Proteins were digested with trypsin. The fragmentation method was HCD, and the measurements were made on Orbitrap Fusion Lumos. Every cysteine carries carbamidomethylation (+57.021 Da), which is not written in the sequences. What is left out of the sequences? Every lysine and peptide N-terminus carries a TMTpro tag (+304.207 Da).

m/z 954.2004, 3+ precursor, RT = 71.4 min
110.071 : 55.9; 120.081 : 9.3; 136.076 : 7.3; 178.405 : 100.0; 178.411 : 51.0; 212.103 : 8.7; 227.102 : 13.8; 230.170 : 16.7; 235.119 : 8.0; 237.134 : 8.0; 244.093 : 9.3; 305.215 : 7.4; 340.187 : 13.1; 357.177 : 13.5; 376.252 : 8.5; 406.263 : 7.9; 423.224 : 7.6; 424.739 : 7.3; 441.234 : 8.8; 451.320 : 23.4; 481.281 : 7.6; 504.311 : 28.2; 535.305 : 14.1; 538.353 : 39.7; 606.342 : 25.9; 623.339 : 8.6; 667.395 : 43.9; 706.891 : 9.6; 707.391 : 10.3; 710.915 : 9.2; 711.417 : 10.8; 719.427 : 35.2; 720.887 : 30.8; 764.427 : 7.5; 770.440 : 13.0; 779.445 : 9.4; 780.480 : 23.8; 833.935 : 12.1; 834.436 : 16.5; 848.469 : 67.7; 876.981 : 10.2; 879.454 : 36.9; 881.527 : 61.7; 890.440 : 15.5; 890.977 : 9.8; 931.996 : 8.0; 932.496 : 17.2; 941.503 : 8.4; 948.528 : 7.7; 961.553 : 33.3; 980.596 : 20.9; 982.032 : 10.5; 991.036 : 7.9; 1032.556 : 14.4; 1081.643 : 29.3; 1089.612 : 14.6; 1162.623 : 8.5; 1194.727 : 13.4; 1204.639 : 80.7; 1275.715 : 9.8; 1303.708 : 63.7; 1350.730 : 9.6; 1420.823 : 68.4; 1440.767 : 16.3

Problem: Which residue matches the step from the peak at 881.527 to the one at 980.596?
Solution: A gap of 99.069 fits valine (V), residue mass 99.068.

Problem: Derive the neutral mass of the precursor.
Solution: That works out to 2859.579 Da: (m/z − 1.00728) × 3.

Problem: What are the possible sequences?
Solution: TEALELQDVHPELTVTIESK
Chance of being right: 99%

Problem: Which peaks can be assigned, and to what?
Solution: 1204.639 is b8; 1420.823 is y10; 848.469 is b5; 1303.708 is b9; 881.527 is y5; 110.071 is imm H; 667.395 is y3; 538.353 is y2; 719.427 is b4; 961.553 is b6; 720.887 is b10^2; 1081.643 is y7; 606.342 is b3; 780.480 is y4; 451.320 is y1; 980.596 is y6; 932.496 is b14-NH3^2; 834.436 is b12^2+i; 1440.767 is b10; 1089.612 is b7; 535.305 is b2; 227.102 is int PE; 357.177 is int LQD; 1194.727 is y8; 340.187 is int PEL; 770.440 is y11-H2O^2; 833.935 is b12^2; 711.417 is y10^2+i; 1275.715 is a9; 779.445 is y11^2; 244.093 is int QD; 710.915 is y10^2; 441.234 is int PELT; 237.134 is int VH; 235.119 is int HP; 931.996 is b14-H2O^2; 406.263 is b1; 948.528 is p-NH3^3; 305.215 is intact tag